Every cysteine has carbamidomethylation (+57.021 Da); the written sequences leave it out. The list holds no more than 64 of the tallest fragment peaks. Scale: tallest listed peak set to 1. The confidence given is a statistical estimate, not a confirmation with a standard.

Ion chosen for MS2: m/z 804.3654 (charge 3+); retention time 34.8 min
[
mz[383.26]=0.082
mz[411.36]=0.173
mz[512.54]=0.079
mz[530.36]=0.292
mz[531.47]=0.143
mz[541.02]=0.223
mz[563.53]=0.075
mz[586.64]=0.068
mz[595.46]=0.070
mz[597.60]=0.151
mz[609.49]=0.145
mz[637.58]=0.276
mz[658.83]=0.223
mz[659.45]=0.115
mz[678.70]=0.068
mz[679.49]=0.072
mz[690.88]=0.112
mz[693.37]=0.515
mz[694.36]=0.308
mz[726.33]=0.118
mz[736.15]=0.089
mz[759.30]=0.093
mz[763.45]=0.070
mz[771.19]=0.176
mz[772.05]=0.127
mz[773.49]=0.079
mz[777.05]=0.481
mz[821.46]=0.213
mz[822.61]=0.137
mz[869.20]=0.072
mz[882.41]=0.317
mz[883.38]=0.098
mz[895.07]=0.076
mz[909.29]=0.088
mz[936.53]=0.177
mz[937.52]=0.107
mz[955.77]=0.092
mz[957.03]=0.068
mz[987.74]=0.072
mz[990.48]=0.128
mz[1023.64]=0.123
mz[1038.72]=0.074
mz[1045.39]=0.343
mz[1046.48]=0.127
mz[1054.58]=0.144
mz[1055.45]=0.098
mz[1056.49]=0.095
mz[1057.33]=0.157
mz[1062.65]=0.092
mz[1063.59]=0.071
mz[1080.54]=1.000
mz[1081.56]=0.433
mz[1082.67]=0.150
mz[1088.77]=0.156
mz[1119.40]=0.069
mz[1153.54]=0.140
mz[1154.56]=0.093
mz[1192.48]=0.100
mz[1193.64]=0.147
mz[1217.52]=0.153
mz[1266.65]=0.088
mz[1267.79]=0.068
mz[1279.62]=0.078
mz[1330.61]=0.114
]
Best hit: AYSDM[Oxidation]REAN[Deamidated]YIGSDKYFHAR, probability 50%; AYSDM[Oxidation]REANYIGSDKYFHAR as its M+1 isotope, probability 25%; AYSDM[Oxidation]R[Deamidated]EANYIGSDKYFHAR, probability 10%
Assignments, taking the likeliest candidate: 1080.54 = y9, 693.37 = y5, 1081.56 = y9 iso1, 1045.39 = y17(2+), 530.36 = y4, 541.02 = y9(2+), 821.46 = y6, 936.53 = y7, 411.36 = y6(2+), 597.60 = y10(2+), 1193.64 = y10, 822.61 = y6 iso1, 1023.64 = y8, 937.52 = y7 iso1, 383.26 = y3

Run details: Species of origin: Homo sapiens. The sample was digested using trypsin. The instrument in this experiment was LTQ Orbitrap Velos; ions were fragmented by CID. Fragments were measured at unit resolution, so match them within 0.5 m/z.